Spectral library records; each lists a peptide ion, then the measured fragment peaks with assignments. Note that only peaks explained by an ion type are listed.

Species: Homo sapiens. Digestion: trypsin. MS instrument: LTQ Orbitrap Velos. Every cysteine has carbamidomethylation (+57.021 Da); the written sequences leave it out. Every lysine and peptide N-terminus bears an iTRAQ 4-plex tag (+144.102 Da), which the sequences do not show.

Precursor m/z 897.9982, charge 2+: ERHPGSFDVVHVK
110.070; 40.2 <immonium H>
145.107; 7.6 <whole tag>
209.138; 8.5 <int VH-CO>
237.134; 9.3 <int VH>
274.149; 5.4 <b(1)>
291.213; 100.0 <y(1)>
336.201; 4.3 <int VVH>
413.224; 7.5 <b(2)-NH3>
430.251; 20.7 <b(2)>
504.205; 11.2 <int PGSFD>
527.244; 5.5 <b(8)-NH3^2>
527.339; 29.9 <y(3)>
535.757; 59.3 <b(8)^2>
539.312; 7.1 <a(3)>
550.283; 13.5 <b(3)-NH3>
567.310; 7.3 <b(3)>
585.293; 12.5 <b(9)^2>
626.407; 6.9 <y(4)>
725.470; 4.5 <y(5)>
1070.512; 7.5 <b(8)>
1240.649; 7.3 <a(10)>
1268.646; 5.5 <b(10)>
Estimated confidence: 0.99

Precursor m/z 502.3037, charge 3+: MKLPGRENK
145.108; 32.6 <whole tag>
291.217; 20.0 <y(1)>
405.261; 12.1 <y(2)>
422.743; 18.3 <y(6)^2>
479.287; 11.7 <y(7)^2>
486.308; 9.4 <b(6)^2>
496.300; 16.8 <prec-H2O^3>
496.632; 100.0 <prec-NH3^3>
516.290; 13.0 <y(3)-H2O>
534.303; 11.1 <y(3)>
548.350; 11.1 <b(2)>
615.385; 23.0 <y(8)^2>
661.439; 11.3 <b(3)>
672.391; 31.8 <y(4)-H2O>
827.450; 11.6 <y(6)-NH3>
844.480; 20.4 <y(6)>
Estimated confidence: 0.99

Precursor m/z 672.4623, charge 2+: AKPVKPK
145.108; 38.8 <whole tag>
188.151; 8.1 <a(1)>
216.146; 6.9 <b(1)>
291.216; 16.9 <y(1)>
370.258; 20.3 <y(2)-H2O>
372.274; 7.2 <int VK>
388.269; 100.0 <y(2)>
428.798; 4.9 <y(5)^2>
460.350; 21.0 <a(2)>
469.327; 37.0 <int KPV>
478.836; 11.7 <b(5)^2>
488.345; 37.8 <b(2)>
564.897; 7.7 <y(6)^2>
642.457; 3.1 <y(3)-H2O>
656.472; 10.2 <a(4)>
660.467; 12.7 <y(3)>
684.468; 11.4 <b(4)>
741.525; 5.0 <y(4)-H2O>
759.537; 2.5 <y(4)>
856.589; 16.6 <y(5)>
956.665; 3.3 <b(5)>
Estimated confidence: 0.99

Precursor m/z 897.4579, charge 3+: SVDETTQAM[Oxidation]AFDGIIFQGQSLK
120.081; 57.4 <immonium F>
191.086; 7.5 <int AM[Oxidation]-CO>
219.080; 22.4 <int AM[Oxidation]>
276.134; 16.8 <int FQ>
291.215; 76.9 <y(1)>
320.122; 7.9 <int FDG>
404.299; 18.4 <y(2)>
446.238; 27.3 <b(3)>
491.332; 45.2 <y(3)>
575.280; 34.0 <b(4)>
619.391; 11.9 <y(4)>
658.320; 17.0 <b(5)-H2O>
676.408; 100.0 <y(5)>
759.366; 16.8 <b(6)-H2O>
777.380; 15.9 <b(6)>
787.445; 20.2 <y(6)-NH3>
804.471; 28.9 <y(6)>
887.426; 16.0 <b(7)-H2O>
905.436; 32.9 <b(7)>
951.541; 51.6 <y(7)>
976.471; 27.5 <b(8)>
1064.618; 14.3 <y(8)>
Estimated confidence: 0.99

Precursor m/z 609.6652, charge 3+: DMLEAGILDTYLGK
136.076; 43.8 <immonium Y>
217.083; 7.0 <int DT>
229.119; 9.2 <int LD>
291.215; 44.0 <y(1)>
312.156; 10.1 <int LDT-H2O>
330.165; 5.8 <int LDT>
348.237; 99.0 <y(2)>
391.177; 12.0 <b(2)>
461.321; 73.7 <y(3)>
476.264; 8.8 <a(3)>
504.262; 20.5 <b(3)>
624.385; 23.1 <y(4)>
633.304; 36.2 <b(4)>
704.339; 22.1 <b(5)>
725.432; 12.7 <y(5)>
761.363; 100.0 <b(6)>
822.452; 7.6 <y(6)-H2O>
840.458; 12.7 <y(6)>
846.452; 7.9 <a(7)>
874.448; 27.7 <b(7)>
Estimated confidence: 0.99